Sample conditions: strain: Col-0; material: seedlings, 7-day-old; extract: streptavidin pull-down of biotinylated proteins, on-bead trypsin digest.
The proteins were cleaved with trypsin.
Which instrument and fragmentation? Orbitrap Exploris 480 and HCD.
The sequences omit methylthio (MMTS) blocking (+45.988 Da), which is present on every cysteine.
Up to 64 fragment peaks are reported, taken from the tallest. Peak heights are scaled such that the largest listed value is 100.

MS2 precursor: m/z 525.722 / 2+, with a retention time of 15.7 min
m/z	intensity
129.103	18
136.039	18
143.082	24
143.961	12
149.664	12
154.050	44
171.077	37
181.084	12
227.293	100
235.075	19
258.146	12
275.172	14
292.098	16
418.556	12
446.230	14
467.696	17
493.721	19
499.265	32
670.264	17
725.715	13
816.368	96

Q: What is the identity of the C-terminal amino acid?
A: Lysine, i.e. K.

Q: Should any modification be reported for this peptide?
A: Yes, list oxidation on M2.

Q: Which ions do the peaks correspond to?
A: 275.172 [y2 +QK] | 499.265 [y4 +SH] | 816.368 [y7 +GME] | 235.075 [b2 +SM[Oxidation]] | 292.098 [b3 +G] | 129.103 [y1-H2O] | 258.146 [y2-NH3] | 171.077 [b2-CH4SO] | 493.721 [prec-CH4SO^2+]

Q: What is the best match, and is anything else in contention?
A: SM[Oxidation]GMESHQK
Est. probability: 0.99
Alternatives: none found

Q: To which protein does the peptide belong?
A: Protease Do-like 9 (DEGP9, Q9FL12), residues 348 to 356; number of other genes with the same peptide: 1.

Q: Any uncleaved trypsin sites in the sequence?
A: Zero.